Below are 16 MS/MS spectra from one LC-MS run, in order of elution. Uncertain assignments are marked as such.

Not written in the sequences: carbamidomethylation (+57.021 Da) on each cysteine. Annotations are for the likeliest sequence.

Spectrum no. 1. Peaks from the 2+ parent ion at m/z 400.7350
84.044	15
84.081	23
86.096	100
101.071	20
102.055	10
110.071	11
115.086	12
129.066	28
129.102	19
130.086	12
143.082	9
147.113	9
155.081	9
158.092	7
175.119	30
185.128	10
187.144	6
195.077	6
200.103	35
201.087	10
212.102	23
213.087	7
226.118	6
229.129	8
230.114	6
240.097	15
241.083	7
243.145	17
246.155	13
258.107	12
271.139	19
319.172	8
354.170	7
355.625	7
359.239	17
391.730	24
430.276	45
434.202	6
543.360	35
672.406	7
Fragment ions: 175.119 -> y1, 246.155 -> y2, 359.239 -> y3, 430.276 -> y4, 543.360 -> y5, 672.406 -> y6, 258.107 -> b2, 158.092 -> y1-NH3, 229.129 -> y2-NH3, 240.097 -> b2-H2O, 241.083 -> b2-NH3, 101.071 -> a1, 230.114 -> a2, 391.730 -> precursor-H2O(2+), 185.128 -> internal IA, 84.044 -> immonium E-H2O, 86.096 -> immonium L/I, 102.055 -> immonium E
Candidate peptides: {"QEIALAR": "95%"}
Calculated mass: 799.4552 Da
Protein's organism: Cupriavidus metallidurans

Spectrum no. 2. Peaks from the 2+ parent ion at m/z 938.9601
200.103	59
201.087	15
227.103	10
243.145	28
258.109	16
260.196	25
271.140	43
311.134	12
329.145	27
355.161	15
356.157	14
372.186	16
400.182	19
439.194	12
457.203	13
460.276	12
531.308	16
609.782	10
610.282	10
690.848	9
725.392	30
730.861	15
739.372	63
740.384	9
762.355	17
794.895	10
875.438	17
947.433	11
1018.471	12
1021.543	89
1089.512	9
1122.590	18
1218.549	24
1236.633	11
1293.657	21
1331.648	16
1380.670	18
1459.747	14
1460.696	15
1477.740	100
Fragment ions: none
Candidate peptides: no peptide assigned

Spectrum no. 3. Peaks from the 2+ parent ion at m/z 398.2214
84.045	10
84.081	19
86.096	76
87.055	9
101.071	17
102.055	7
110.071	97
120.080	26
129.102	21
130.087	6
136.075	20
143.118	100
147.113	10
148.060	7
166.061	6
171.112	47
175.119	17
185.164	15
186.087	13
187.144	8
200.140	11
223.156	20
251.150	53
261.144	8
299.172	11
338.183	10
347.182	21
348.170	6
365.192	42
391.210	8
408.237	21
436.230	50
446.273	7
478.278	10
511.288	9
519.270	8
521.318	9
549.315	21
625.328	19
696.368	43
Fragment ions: 148.060 -> y1, 261.144 -> y2, 511.288 -> y4, 625.328 -> y5, 696.368 -> y6, 171.112 -> b2, 143.118 -> a2, 186.087 -> internal AN, 223.156 -> internal IH-CO, 251.150 -> internal IH, 299.172 -> internal ANI, 365.192 -> internal NIH, 436.230 -> internal ANIH, 478.278 -> internal NIHL, 84.045 -> immonium E-H2O, 86.096 -> immonium L/I, 87.055 -> immonium N, 102.055 -> immonium E, 110.071 -> immonium H
Candidate peptides: {"VANIHLE": "75%", "another sequence or form": "25%"}

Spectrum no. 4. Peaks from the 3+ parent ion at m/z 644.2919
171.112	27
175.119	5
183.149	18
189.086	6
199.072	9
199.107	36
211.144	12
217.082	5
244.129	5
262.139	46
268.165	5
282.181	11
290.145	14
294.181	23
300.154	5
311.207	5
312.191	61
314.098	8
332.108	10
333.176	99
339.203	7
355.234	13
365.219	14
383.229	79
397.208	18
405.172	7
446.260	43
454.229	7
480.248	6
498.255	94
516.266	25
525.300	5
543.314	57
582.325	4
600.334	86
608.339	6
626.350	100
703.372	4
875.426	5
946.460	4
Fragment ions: none
Candidate peptides: no confident match

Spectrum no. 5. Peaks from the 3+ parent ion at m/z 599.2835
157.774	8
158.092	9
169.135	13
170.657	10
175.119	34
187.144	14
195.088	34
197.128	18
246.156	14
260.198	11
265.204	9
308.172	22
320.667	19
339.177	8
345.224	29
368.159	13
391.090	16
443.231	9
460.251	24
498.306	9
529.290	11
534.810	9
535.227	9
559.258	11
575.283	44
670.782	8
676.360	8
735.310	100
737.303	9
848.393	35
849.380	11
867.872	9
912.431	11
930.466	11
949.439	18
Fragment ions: none
Candidate peptides: unassigned

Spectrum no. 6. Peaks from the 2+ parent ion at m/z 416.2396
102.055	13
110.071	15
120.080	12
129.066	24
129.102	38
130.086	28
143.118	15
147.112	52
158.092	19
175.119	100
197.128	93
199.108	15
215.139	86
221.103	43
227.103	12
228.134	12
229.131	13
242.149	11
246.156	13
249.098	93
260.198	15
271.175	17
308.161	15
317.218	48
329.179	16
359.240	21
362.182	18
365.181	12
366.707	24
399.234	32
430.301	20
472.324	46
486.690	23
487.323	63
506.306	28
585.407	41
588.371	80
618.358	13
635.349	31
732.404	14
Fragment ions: 175.119 -> y1, 506.306 -> y4, 635.349 -> y5, 732.404 -> y6, 366.707 -> y6(2+), 197.128 -> b2, 158.092 -> y1-NH3, 271.175 -> y2-NH3, 308.161 -> b3-H2O, 102.055 -> immonium E, 120.080 -> immonium F
Candidate peptides: {"VPEAFLR": "75%", "another sequence or form": "25%"}

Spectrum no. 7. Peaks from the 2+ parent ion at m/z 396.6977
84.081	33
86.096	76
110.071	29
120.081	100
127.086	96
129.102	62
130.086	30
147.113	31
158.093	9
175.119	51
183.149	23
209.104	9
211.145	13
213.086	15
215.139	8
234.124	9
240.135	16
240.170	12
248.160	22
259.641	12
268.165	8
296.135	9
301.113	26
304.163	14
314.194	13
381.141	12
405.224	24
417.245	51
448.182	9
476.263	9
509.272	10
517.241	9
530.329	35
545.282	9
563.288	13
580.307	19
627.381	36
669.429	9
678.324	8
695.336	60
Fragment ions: 147.113 -> y1, 417.245 -> y4, 580.307 -> y5, 213.086 -> b2, 129.102 -> y1-H2O, 130.086 -> y1-NH3, 563.288 -> y5-NH3, 84.081 -> immonium K-NH3
Candidate peptides: {"DPYQAAK": "50%", "another sequence or form": "50%"}

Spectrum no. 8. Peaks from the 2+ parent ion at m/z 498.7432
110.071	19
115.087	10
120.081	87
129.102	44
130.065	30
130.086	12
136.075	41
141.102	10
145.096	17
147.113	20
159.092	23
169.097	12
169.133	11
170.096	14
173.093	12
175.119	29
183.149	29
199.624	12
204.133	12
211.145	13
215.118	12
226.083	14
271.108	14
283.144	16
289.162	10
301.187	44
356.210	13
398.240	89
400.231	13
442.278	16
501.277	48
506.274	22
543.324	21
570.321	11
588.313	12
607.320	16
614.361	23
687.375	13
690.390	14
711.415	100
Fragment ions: none
Candidate peptides: no peptide assigned

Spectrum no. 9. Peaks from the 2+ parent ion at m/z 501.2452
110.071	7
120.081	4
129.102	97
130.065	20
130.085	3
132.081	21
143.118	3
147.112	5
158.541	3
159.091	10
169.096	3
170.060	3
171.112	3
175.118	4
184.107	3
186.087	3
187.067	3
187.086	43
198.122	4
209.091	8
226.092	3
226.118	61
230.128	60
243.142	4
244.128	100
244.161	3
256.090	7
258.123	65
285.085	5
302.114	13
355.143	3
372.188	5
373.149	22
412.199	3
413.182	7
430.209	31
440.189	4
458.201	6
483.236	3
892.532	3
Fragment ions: 175.118 -> y1, 258.123 -> b2, 430.209 -> b4, 412.199 -> b4-H2O, 230.128 -> a2, 226.118 -> internal AAT-H2O, 244.128 -> internal AAT, 159.091 -> immonium W
Candidate peptides: {"WAATYYAR": "25%", "another sequence or form": "75%"}

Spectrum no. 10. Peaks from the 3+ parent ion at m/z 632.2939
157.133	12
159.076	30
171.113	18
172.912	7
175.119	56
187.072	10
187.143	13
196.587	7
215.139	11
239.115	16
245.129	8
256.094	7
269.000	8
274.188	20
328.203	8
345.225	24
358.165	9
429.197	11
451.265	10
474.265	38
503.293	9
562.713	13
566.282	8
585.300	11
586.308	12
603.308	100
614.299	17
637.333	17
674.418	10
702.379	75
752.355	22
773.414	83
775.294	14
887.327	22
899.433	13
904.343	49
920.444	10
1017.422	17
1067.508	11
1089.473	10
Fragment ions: none
Candidate peptides: none found

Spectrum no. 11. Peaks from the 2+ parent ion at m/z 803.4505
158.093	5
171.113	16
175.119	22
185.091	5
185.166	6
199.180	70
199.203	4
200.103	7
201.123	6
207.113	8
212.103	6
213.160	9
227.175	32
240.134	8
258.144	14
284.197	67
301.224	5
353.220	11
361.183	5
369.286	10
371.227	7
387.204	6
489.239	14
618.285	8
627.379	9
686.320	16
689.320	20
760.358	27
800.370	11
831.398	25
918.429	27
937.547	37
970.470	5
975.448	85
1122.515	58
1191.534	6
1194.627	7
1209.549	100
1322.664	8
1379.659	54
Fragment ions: 175.119 -> y1, 627.379 -> y5, 937.547 -> y8, 213.160 -> b2, 284.197 -> b3, 158.093 -> y1-NH3, 185.166 -> a2
Candidate peptides: {"VLAQAADPNVPLLER": "75%", "another sequence or form": "25%"}
Another precursor seems to contribute: LIGLSFGSAAAEQGER, 2+, precursor 803.42. Ions: 227.175 -> b2, 361.183 -> y3, 489.239 -> y4, 618.285 -> y5, 689.320 -> y6, 760.358 -> y7, 831.398 -> y8, 918.429 -> y9, 975.448 -> y10, 1122.515 -> y11, 1209.549 -> y12, 1379.659 -> y14

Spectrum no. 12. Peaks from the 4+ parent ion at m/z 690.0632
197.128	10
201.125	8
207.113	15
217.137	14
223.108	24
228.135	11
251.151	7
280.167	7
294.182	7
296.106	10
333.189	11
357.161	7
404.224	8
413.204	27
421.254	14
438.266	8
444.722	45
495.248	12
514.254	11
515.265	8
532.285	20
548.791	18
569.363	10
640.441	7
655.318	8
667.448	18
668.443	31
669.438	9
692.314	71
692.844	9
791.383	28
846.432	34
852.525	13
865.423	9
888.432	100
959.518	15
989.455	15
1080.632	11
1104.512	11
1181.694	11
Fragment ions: none
Candidate peptides: unidentified

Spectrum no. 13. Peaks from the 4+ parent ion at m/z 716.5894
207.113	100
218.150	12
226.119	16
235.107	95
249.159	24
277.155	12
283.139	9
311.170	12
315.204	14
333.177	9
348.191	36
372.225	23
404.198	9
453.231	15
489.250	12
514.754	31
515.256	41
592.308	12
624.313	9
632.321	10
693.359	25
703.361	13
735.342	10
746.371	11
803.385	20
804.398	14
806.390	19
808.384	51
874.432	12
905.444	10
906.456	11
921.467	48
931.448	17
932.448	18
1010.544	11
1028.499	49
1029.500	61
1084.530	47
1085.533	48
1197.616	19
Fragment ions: none
Candidate peptides: not identified
Some peaks fit a peptide that may have been co-isolated: FGVSAAAMAVAAAPGAGGAAAAEEK, 3+, precursor 716.03. Ions: 746.371 -> y8, 803.385 -> y9, 806.390 -> b9, 874.432 -> y10, 931.448 -> y11, 1028.499 -> y12

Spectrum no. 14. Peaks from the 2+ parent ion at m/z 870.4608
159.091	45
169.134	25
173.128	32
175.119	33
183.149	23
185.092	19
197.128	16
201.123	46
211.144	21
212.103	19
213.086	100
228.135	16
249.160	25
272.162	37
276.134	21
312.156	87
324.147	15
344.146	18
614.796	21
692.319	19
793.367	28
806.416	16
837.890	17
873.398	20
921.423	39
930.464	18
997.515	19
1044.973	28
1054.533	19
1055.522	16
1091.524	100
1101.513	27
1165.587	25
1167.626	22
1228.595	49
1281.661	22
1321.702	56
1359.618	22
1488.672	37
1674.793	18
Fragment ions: 175.119 -> y1, 997.515 -> y9, 201.123 -> b2, 272.162 -> b3, 1321.702 -> b13, 173.128 -> a2
Candidate peptides: {"TVAFPNISTGIYGFPR": "70%", "another sequence or form": "30%"}

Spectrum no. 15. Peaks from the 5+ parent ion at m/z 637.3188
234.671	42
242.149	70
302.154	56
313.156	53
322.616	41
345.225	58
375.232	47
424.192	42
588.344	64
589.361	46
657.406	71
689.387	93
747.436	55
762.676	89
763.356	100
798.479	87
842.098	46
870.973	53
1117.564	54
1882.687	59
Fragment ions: none
Candidate peptides: unknown

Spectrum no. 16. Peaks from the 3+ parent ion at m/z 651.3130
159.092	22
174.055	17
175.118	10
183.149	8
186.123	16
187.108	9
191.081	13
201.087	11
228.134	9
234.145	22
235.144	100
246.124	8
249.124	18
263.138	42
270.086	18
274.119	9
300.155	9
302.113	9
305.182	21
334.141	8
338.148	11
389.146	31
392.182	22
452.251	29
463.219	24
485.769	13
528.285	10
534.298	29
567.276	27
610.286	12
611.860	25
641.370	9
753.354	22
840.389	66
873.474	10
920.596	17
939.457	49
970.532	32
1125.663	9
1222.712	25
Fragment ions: none
Candidate peptides: not identified

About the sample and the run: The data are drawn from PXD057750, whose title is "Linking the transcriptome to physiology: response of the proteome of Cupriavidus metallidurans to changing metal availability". The sample was taken from Cupriavidus metallidurans CH34. Sample conditions: medium: Tris-buffered mineral salt medium with sodium gluconate. Enzyme used for proteolysis: trypsin. MS2 spectra: HCD, acquired on Orbitrap Exploris 480.